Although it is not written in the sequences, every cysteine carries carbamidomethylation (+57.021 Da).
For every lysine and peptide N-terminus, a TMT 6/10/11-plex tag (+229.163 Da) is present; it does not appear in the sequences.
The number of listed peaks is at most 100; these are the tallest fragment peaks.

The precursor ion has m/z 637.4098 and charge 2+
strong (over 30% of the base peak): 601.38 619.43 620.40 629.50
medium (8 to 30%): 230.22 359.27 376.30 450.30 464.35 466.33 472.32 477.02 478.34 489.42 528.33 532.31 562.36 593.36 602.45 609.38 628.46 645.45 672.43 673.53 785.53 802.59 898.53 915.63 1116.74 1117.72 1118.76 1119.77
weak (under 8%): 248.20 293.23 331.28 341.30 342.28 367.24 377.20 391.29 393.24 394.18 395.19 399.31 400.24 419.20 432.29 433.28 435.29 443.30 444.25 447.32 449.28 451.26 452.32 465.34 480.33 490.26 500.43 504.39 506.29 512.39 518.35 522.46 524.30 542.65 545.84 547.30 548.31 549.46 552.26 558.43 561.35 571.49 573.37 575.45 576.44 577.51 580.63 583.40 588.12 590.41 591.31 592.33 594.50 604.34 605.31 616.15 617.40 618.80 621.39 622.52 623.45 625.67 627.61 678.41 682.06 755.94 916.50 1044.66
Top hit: ELEALLK
How sure: 99%
PTMs: only the fixed ones; Elemental formula: C53[13C]8H106N10[15N]2O16; Calculated mass: 1272.8059 Da; Precursor error: -0.7 ppm; Intensity explained: 25%; Residues whose order the peaks leave open: none
Peaks accounted for:
* 601.38 = b3+
* 628.46 = parent-H2O++
* 376.30 = y1+
* 673.53 = y4+
* 602.45 = y3+
* 785.53 = b5+
* 915.63 = y6+
* 489.42 = y2+
* 898.53 = b6+
* 802.59 = y5+
* 672.43 = b4+
* 359.27 = b1+
* 472.32 = b2+
* 573.37 = a3+
* 331.28 = a1+
* 916.50 = y6+ isotope
* 490.26 = y2+ isotope
* 583.40 = b3-H2O+
* 377.20 = y1+ isotope

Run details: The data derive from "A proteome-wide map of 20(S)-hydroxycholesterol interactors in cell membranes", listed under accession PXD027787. The analysed material came from Mus musculus. The digesting enzyme was trypsin. MS/MS fragmentation: CID. Expect fragment mass errors of up to 0.5 m/z.